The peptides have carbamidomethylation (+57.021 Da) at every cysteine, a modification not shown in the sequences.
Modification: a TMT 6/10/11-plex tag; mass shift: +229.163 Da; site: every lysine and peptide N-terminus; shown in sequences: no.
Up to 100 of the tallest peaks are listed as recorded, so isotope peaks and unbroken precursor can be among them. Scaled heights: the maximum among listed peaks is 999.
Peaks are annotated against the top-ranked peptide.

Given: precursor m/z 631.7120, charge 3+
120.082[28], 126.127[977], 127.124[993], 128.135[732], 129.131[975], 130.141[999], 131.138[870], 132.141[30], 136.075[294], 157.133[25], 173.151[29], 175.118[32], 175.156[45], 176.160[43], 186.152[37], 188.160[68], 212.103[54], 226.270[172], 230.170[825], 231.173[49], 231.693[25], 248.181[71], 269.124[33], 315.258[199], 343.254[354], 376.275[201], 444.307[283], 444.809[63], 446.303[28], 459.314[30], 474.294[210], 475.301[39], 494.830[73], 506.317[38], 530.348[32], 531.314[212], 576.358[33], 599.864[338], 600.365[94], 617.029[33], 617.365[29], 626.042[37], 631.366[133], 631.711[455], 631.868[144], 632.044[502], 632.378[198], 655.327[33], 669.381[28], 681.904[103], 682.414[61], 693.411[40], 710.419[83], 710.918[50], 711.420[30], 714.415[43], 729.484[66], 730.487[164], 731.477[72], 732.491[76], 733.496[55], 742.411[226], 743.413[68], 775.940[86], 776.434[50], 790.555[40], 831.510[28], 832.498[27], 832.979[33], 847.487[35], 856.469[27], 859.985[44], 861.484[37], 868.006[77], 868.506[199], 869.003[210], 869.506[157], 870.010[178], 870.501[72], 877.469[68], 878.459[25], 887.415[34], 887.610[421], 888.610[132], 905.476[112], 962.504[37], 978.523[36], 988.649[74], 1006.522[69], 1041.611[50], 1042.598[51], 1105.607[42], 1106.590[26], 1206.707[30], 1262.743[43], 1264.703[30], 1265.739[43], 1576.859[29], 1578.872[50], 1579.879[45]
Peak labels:
y1	376.275
y3	790.555
y4	887.610
y4²⁺	444.307
y5	988.649
y5²⁺	494.830
y6²⁺	576.358
y8²⁺	681.904
y9²⁺	710.419
y10²⁺	775.940
b1	343.254
b2	474.294
b3	531.314
b5	742.411
b6	905.476
b7	1006.522
a1	315.258
a2	446.303
a5	714.415
a7	978.523
precursor-NH3³⁺	626.042
precursor³⁺	631.711
internal PN	212.103
internal GPN	269.124
imm Y	136.075
intact tag	230.170
reporter	126.127
reporter	127.124
reporter	128.135
reporter	129.131
reporter	130.141
reporter	131.138
reporter M+1	132.141
intact tag M+1	231.173
y4²⁺ M+1	444.809
b2 M+1	475.301
precursor³⁺ M+1	632.044
precursor³⁺ M+2	632.378
y9²⁺ M+1	710.918
y9²⁺ M+2	711.420
b5 M+1	743.413
y4 M+1	888.610
Possible peptides:
  IMGPNYTPGKK | high
Mods: only the fixed ones
Elemental formula: C78[13C]12H148N17[15N]3O21S
Calculated mass: 1892.1162 Da
Explained intensity: 75%
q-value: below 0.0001
Protein: Elongation factor 2 (EEF2, P13639)
Protein positions: 429-439
Organism: Homo sapiens
Precursor neutral mass: 1892.114 Da
Residues the ladder does not order: P4-N5, G9-K10

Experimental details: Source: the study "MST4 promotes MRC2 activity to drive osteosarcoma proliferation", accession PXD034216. The sample comes from Homo sapiens. Experimental condition: strain: SaOS-2; material: osteosarcoma cells; tmt mix: MST4 overexpression and empty vector control, three replicates each. The proteins were cleaved with trypsin. The instrument was Orbitrap Fusion, and the fragmentation method was HCD.